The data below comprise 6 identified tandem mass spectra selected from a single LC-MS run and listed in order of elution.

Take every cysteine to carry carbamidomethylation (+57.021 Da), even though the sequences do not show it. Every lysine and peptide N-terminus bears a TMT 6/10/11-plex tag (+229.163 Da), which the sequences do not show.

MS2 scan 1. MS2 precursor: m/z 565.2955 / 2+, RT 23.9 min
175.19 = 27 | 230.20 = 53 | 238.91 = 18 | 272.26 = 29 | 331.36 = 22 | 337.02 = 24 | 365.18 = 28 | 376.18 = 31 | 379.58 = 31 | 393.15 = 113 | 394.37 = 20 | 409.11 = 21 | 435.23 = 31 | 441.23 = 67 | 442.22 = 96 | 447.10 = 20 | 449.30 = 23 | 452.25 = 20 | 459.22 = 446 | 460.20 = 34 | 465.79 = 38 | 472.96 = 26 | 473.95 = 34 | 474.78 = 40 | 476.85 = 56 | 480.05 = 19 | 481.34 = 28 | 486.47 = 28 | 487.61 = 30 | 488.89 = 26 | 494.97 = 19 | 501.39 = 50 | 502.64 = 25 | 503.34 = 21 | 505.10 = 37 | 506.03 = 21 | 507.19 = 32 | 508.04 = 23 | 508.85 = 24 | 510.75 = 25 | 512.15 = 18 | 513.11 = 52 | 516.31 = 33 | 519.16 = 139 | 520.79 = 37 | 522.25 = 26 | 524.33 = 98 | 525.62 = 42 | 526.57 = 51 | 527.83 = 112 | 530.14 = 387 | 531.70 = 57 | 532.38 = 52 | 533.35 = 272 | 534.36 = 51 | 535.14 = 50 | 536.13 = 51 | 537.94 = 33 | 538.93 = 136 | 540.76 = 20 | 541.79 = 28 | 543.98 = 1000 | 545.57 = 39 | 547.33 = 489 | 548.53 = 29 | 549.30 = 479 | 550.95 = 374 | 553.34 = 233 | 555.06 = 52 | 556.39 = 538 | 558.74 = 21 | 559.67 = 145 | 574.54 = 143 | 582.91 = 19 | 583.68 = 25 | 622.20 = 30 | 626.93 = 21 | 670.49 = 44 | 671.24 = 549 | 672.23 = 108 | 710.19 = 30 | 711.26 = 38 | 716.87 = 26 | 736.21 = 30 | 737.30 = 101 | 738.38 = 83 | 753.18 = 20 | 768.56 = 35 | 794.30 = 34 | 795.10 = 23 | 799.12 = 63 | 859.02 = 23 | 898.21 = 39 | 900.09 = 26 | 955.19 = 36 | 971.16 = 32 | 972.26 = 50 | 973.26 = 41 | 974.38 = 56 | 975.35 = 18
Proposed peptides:
  YDYAGVGR 85%
  YYDAGVGR 5%
Formula: C48[13C]4H77N12[15N]O15
Calculated monoisotopic mass: 1128.5767 Da
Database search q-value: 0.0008
From protein: Homeobox protein Hox-D12 (HOXD12, P35452)
Ions assigned (first sequence): 175.19 (y1); 459.22 (y5); 622.20 (y6); 737.30 (y7); 393.15 (b1); 671.24 (b3); 442.22 (y5-NH3); 365.18 (a1); 556.39 (prec-H2O++); 460.20 (y5 iso1); 672.23 (b3 iso1)

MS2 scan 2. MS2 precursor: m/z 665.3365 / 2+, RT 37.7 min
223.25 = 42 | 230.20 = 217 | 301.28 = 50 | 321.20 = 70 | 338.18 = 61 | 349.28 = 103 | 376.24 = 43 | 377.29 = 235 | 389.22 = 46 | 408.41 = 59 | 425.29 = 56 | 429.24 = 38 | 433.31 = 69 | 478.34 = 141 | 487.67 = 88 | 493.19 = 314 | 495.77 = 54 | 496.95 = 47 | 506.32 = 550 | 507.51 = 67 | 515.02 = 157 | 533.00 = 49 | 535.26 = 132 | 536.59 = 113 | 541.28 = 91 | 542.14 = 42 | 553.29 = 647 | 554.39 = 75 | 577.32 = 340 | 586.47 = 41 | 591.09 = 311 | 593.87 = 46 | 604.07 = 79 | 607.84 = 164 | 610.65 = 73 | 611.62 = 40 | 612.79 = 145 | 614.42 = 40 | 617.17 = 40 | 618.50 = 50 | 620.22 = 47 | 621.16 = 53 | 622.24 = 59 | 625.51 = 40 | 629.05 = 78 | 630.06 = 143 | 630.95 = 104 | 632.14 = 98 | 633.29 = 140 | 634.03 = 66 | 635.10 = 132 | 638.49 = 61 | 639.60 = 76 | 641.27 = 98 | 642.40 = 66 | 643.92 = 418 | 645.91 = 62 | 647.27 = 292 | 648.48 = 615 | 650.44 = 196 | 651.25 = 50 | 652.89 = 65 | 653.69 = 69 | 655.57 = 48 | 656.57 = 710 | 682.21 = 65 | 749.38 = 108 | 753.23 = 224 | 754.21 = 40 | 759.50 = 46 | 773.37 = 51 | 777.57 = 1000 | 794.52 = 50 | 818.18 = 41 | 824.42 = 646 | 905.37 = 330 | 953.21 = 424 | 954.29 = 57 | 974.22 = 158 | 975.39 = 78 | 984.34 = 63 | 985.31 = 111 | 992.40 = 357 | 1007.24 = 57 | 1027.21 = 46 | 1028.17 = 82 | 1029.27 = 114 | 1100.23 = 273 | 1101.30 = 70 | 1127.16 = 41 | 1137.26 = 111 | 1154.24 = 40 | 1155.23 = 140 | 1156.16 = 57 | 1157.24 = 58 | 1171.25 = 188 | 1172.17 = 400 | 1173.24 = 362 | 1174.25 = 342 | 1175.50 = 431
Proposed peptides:
  FEAAEQSYR 99%
Formula: C56[13C]4H89N14[15N]O19
Calculated monoisotopic mass: 1328.6564 Da
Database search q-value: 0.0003
From protein: Protein O-mannosyl-transferase TMTC4 (TMTC4, Q5T4D3)
Ions assigned: 338.18 (y2); 425.29 (y3); 553.29 (y4); 682.21 (y5); 753.23 (y6); 824.42 (y7); 953.21 (y8); 377.29 (b1); 506.32 (b2); 577.32 (b3); 648.48 (b4); 777.57 (b5); 905.37 (b6); 992.40 (b7); 321.20 (y2-NH3); 535.26 (y4-H2O); 759.50 (b5-H2O); 349.28 (a1); 478.34 (a2); 749.38 (a5); 656.57 (prec-H2O++); 507.51 (b2 iso1); 554.39 (y4 iso1); 754.21 (y6 iso1); 954.29 (y8 iso1)

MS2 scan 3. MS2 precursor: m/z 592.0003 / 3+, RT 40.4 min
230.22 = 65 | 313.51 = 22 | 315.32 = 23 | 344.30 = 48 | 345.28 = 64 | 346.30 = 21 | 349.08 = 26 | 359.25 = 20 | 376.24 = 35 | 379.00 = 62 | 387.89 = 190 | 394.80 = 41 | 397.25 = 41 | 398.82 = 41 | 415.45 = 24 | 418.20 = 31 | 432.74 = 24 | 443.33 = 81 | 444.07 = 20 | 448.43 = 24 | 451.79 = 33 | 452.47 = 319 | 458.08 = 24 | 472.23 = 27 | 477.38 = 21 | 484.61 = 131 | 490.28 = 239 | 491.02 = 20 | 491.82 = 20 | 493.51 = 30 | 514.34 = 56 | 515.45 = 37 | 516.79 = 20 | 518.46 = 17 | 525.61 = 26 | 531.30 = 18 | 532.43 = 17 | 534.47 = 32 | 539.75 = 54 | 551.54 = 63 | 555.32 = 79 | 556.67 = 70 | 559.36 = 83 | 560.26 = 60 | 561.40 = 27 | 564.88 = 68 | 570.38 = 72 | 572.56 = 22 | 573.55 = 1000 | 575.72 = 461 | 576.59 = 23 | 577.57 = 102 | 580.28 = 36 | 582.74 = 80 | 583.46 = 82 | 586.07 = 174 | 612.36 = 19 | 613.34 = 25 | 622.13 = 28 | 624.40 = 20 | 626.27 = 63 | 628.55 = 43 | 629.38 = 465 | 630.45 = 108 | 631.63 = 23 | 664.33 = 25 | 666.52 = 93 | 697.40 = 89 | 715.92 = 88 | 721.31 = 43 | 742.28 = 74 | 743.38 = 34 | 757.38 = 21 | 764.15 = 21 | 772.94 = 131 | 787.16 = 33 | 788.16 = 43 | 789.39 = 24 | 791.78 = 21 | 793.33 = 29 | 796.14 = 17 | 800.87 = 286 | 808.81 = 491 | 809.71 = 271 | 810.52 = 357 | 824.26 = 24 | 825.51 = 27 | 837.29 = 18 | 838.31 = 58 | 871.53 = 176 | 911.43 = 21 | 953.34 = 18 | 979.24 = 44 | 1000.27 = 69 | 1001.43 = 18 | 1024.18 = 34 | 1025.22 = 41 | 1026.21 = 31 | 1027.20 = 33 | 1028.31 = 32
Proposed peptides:
  NVADLEEQNKR 99%
Formula: C69[13C]8H130N20[15N]2O25
Calculated monoisotopic mass: 1772.9787 Da
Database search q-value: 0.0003
From protein: Microtubule cross-linking factor 3 (MTCL3, Q5TF21)
Ions assigned: 387.89 (y4++); 452.47 (y5++); 573.55 (y7++); 666.52 (y9++); 715.92 (y10++); 344.30 (b1); 443.33 (b2); 629.38 (b4); 871.53 (b6); 800.87 (b10++); 586.07 (prec-H2O+++); 630.45 (b4 iso1)

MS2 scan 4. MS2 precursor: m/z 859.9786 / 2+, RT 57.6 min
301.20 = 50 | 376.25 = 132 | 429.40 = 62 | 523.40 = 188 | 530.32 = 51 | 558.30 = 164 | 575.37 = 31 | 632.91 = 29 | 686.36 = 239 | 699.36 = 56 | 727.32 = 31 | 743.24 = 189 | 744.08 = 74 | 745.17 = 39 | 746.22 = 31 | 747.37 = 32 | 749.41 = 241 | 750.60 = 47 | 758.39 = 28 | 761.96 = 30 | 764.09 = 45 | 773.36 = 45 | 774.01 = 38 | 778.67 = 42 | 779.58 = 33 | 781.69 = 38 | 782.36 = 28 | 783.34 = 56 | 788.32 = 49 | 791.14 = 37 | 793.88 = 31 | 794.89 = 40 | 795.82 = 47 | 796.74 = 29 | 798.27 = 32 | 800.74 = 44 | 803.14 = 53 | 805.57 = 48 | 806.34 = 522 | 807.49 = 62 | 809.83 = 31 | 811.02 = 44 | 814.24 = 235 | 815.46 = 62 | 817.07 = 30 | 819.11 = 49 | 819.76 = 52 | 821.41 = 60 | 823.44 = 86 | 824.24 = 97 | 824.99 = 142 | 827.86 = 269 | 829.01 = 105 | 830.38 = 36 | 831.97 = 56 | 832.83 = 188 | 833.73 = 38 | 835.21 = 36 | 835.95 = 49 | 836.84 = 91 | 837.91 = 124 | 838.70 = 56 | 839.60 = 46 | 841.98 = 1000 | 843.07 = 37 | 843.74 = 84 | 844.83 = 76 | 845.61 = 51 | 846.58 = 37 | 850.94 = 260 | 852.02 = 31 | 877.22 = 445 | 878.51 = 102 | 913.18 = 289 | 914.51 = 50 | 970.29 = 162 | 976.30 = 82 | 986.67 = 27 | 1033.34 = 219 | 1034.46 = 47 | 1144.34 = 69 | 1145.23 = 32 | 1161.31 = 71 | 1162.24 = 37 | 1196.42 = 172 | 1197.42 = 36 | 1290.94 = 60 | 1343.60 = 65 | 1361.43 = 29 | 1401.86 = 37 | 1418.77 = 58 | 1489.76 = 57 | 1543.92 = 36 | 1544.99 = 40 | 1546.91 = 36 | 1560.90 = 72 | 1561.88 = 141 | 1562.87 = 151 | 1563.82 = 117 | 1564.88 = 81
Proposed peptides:
  AQEQGVAGPEFK 99%
Formula: C71[13C]8H125N17[15N]2O23
Calculated monoisotopic mass: 1717.9405 Da
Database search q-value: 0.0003
From protein: Kinesin-like protein KIF21B (KIF21B, O75037)
Ions assigned: 376.25 (y1); 523.40 (y2); 749.41 (y4); 806.34 (y5); 877.22 (y6); 976.30 (y7); 1033.34 (y8); 301.20 (b1); 558.30 (b3); 686.36 (b4); 743.24 (b5); 841.98 (b6); 913.18 (b7); 970.29 (b8); 1196.42 (b10); 1343.60 (b11); 788.32 (y5-H2O); 824.24 (b6-H2O); 530.32 (a3); 814.24 (a6); 850.94 (prec-H2O++); 744.08 (b5 iso1); 750.60 (y4 iso1); 807.49 (y5 iso1); 843.07 (b6 iso1); 1034.46 (y8 iso1); 1197.42 (b10 iso1)

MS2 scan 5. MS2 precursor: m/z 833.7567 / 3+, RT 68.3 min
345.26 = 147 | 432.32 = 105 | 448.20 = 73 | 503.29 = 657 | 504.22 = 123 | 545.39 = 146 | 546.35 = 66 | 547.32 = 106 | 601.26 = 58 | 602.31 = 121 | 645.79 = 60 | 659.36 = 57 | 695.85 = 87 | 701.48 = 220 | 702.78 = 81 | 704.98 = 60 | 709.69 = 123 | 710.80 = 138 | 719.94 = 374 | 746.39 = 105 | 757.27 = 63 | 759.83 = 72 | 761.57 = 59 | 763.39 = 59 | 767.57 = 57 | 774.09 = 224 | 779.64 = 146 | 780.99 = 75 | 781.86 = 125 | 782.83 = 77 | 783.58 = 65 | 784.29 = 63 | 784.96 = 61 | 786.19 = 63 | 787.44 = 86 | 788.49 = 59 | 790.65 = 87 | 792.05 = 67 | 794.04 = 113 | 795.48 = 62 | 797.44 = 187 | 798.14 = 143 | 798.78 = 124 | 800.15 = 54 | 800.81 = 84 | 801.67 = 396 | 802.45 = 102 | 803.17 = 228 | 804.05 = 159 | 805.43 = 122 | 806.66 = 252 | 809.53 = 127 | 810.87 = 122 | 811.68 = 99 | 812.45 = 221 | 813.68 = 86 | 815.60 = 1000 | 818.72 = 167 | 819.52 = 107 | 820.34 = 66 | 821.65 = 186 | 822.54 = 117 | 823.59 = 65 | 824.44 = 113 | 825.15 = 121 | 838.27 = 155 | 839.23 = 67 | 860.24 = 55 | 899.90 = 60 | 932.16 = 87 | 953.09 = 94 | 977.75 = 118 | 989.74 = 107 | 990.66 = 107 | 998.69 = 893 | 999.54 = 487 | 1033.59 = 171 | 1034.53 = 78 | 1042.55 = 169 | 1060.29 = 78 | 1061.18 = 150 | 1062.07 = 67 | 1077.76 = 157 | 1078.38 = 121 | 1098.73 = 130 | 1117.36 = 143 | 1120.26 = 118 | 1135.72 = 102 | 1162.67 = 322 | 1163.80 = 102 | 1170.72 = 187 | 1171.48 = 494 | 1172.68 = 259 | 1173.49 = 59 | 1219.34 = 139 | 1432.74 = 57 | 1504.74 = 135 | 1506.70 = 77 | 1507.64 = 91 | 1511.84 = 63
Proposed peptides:
  DSIGVCAEKQDGYDSLQR 99%
Formula: C99[13C]8H173N27[15N]2O37S
Calculated monoisotopic mass: 2498.2477 Da
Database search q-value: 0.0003
From protein: Cytokine receptor-like factor 3 (CRLF3, Q8IUI8)
Ions assigned: 503.29 (y4); 838.27 (y7); 719.94 (y10++); 784.29 (y11++); 899.90 (y13++); 1078.38 (y17++); 345.26 (b1); 432.32 (b2); 545.39 (b3); 602.31 (b4); 701.48 (b5); 774.09 (b10++); 860.24 (b12++); 998.69 (b14++); 1042.55 (b15++); 601.26 (y5-NH3); 763.39 (y6-H2O); 1033.59 (b15-H2O++ or a8); 504.22 (y4 iso1); 546.35 (b3 iso1); 839.23 (y7 iso1)

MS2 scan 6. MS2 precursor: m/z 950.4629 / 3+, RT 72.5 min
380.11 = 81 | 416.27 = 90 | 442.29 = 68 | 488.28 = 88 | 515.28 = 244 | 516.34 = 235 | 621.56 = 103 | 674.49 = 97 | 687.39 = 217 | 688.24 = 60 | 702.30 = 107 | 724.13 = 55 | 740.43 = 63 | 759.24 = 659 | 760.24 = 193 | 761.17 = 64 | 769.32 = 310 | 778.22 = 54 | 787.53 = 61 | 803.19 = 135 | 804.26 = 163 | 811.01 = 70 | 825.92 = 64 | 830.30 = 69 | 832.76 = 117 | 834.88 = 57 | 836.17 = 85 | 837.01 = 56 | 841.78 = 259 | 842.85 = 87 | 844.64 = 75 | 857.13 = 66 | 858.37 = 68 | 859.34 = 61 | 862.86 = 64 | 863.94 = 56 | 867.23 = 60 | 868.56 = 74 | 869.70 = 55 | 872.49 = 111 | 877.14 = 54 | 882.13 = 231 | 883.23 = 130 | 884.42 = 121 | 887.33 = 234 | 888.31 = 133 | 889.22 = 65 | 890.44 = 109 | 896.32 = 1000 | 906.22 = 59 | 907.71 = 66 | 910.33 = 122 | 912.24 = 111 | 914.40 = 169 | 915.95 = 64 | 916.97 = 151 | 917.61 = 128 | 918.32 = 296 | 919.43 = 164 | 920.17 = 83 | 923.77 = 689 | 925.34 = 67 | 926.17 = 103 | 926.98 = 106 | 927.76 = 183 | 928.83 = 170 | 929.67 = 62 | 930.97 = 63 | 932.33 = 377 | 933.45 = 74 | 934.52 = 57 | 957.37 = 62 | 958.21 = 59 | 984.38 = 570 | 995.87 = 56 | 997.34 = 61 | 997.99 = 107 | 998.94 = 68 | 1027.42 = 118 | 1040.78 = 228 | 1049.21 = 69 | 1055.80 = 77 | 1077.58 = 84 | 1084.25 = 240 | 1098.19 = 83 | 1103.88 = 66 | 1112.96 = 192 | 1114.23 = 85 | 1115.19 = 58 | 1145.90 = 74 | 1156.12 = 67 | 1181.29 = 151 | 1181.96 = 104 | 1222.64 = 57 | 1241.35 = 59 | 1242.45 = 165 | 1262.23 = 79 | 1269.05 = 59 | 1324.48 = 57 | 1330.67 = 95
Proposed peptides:
  RLSACGSACQGTEGSTDLPLAPESR 90%
Formula: C112[13C]4H194N35[15N]O43S2
Calculated monoisotopic mass: 2848.3646 Da
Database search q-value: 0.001
From protein: Angiopoietin-related protein 4 (ANGPTL4, Q9BY76)
Ions assigned: 488.28 (y4); 769.32 (y7); 997.34 (y9); 1242.45 (y12); 621.56 (y12++); 804.26 (b13++); 832.76 (b14++); 926.98 (b16++); 984.38 (b17++); 1040.78 (b18++); 1145.90 (b20++); 1181.29 (b21++)

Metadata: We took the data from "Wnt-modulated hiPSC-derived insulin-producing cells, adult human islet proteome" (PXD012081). Derived from Homo sapiens. Sample details: run type: fraction series; material: hiPSC-derived pancreatic endocrine cells and adult pancreatic islets (mixed in TMT pool); extract: basic pH reversed-phase peptide fraction. The digestion used trypsin. The instrument in this experiment was Orbitrap Fusion; ions were fragmented by CID. MS2 resolution: low (0.5 m/z tolerance).